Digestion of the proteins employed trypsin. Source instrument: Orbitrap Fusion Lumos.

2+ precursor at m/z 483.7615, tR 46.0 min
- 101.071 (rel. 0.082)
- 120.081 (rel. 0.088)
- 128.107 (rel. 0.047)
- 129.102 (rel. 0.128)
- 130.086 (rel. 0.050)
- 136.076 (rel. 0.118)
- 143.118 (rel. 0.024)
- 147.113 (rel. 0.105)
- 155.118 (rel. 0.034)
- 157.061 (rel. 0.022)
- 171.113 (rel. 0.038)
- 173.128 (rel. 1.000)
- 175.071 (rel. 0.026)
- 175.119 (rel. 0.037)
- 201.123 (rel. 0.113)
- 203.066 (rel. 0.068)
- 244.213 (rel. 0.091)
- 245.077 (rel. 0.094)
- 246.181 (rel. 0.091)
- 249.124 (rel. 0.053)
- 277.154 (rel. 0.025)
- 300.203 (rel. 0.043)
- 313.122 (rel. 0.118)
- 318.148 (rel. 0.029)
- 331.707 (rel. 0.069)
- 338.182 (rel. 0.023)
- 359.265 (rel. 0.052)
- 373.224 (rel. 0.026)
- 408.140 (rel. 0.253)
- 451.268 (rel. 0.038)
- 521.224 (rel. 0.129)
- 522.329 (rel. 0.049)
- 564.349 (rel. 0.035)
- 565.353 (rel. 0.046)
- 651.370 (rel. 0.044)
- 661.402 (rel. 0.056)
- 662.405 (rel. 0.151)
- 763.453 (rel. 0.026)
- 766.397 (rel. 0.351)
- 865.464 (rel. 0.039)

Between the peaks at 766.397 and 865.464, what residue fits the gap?
They sit 99.067 apart, and that matches valine (V) (residue mass 99.068).

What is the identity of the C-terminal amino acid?
Lysine, i.e. K.

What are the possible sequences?
TVDEYLVK (99%)

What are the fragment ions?
y1-H2O (129.102) | y1-NH3 (130.086) | Imm-Y (136.076) | y1 (147.113) | a2 (173.128) | b2 (201.123) | int(DE) (245.077) | y2 (246.181) | int(YL) (277.154) | y3 (359.265) | int(DEY) (408.140) | int(DEYL) (521.224) | y4 (522.329) | y5 (651.370) | y6 (766.397) | y7 (865.464)

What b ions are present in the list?
b2.

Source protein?
Proteasome subunit alpha type (EHI_163650, C4M3U5), residues 167 to 174; the same sequence is also encoded elsewhere (other genes: 1).

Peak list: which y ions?
y1, y2, y3, y4, y5, y6 and y7.

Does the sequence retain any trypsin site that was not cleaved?
No, none.